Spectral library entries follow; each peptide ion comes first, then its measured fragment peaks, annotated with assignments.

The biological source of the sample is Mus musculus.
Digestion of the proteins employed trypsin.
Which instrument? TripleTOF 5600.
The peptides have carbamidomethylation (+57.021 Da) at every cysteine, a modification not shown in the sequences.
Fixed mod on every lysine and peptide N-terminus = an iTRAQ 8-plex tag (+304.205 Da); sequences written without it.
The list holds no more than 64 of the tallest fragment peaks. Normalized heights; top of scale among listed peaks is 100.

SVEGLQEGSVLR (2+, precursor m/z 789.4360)
141.092 1
141.102 1
143.107 1
147.111 2
158.091 2 y1-NH3
160.087 7
162.096 3
163.106 2
175.120 6 y1
201.184 4
203.186 2
219.193 4
288.202 2 y2
374.231 5
392.240 6 b1
463.320 2 a2
473.305 2 b2-H2O
491.304 5 b2
531.322 7 y5
620.353 5 b3
660.362 3 y6
677.363 2
677.386 3 b4
762.461 1
780.429 3 prec-H2O^2+
918.511 2 b6
958.533 10 y9
958.559 3
1047.559 2 b7
1069.558 2 y10-H2O
1087.524 1
1087.549 4 b8-NH3
1087.578 5 y10
1097.578 2
1186.634 8 y11
1186.666 5
1191.601 2 b9
1255.685 2
1273.609 2
1273.666 35 b10-NH3
1273.703 13
1274.737 2
1359.652 2
1359.674 3
1359.700 3
1359.723 2
1412.755 1
1414.780 2
1417.770 2
1419.774 2
1429.746 2
1431.755 2
1431.811 1
1433.750 2
1433.780 3
1433.814 2
1435.785 4
1437.801 2
1559.911 2
1560.830 1
1576.771 2
1577.752 2
1577.874 100 prec
3944.148 1
Match confidence: very strong

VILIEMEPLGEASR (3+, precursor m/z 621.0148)
102.053 4 E immonium
104.052 4 M immonium
130.061 4
136.076 4
143.103 10
145.095 4
145.105 7
147.108 7
158.092 8 y1-NH3
160.085 4
167.080 6
171.056 7
175.119 16 y1
183.148 18
185.092 4
187.069 4 int. GE
189.998 4
199.179 5
201.181 10
203.185 4
211.146 7
233.095 8 int. EM-CO
243.134 6 int. IE
245.124 7 y2-NH3
255.088 4
258.109 4 int. GEA
261.087 6 int. EM
268.163 6 int. PLG
300.151 5 int. LGE
305.209 15 intact tag
316.162 5 y3-NH3
333.187 14 y3
376.288 8 a1
397.208 8 int. EPLG
403.277 4
404.278 82 b1
418.297 6
434.252 4
462.224 4 y4
489.368 8 a2
502.223 5 y5-NH3
516.363 7
517.360 76 b2
519.250 35 y5
602.451 5 a3
629.441 4
630.450 75 b3
631.430 5
632.332 19 y6
632.354 4
677.408 6
711.381 5 y7-H2O
712.348 7
712.374 7 y7-NH3
729.387 100 y7
730.408 6
743.529 21 b4
858.412 5
858.436 12 y8
872.567 28 b5
872.593 12
989.461 8 y9
989.487 8
1118.497 9 y10
Match confidence: very strong